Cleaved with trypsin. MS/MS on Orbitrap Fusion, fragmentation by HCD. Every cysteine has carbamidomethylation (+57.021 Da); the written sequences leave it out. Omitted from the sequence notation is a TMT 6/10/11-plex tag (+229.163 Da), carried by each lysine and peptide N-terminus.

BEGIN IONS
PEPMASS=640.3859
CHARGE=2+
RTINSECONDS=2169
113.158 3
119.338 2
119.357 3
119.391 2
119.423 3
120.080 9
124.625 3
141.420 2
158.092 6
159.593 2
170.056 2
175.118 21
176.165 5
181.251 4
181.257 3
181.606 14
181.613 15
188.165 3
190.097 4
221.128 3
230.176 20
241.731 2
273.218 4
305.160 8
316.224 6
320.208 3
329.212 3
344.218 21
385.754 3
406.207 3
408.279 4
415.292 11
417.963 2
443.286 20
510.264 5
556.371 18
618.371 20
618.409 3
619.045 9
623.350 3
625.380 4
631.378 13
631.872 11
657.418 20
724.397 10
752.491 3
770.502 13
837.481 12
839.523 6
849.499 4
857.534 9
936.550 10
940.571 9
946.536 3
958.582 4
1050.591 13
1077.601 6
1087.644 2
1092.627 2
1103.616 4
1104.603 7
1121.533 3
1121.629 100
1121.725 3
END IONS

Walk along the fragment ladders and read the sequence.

The 2+ precursor ion, m/z 640.3859, has neutral mass 1278.757 Da.

y ladder as read from the C-terminus, with water plus a proton (19.018) as the base:
y1 175.118: +156.100 = R
y? 510.264: +335.146 = an open gap
y? 623.350: +113.086 = L/I
y? 724.397: +101.047 = T
y? 837.481: +113.084 = L/I
y? 936.550: +99.069 = V
The last y ion falls 343.21 short of MH+, which corresponds to N with the terminal +229.16

The b series goes from the N-terminus, and its starting value is a proton (1.007):
b1 344.218: +343.211 = N with the terminal +229.16
b2 443.286: +99.068 = V
b3 556.371: +113.085 = L/I
b4 657.418: +101.047 = T
b5 770.502: +113.084 = L/I
b6 857.534: +87.032 = S
b7 958.582: +101.048 = T
Between the last b ion and the whole peptide (MH+ - H2O): 303.17 = possibly F + R (order not shown)

Joining the ladders at b 958.582 and y 175.118: 147.07 = F

Answer: the peptide is NVITLSTFR, with calculated mass 1278.750 Da. Caveat: nothing in these steps tells L from I.

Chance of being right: 99%
Interpreted peaks: 120.080 = Imm-F; 158.092 = y1-NH3; 175.118 = y1; 305.160 = y2-NH3; 316.224 = a1; 344.218 = b1; 406.207 = y3-NH3; 415.292 = a2; 443.286 = b2; 510.264 = y4; 556.371 = b3; 623.350 = y5; 631.378 = p-H2O²⁺; 631.872 = p-NH3²⁺; 657.418 = b4; 724.397 = y6; 752.491 = b5-H2O; 770.502 = b5; 837.481 = y7; 839.523 = b6-H2O; 857.534 = b6; 936.550 = y8; 940.571 = b7-H2O; 958.582 = b7; 1087.644 = b8-H2O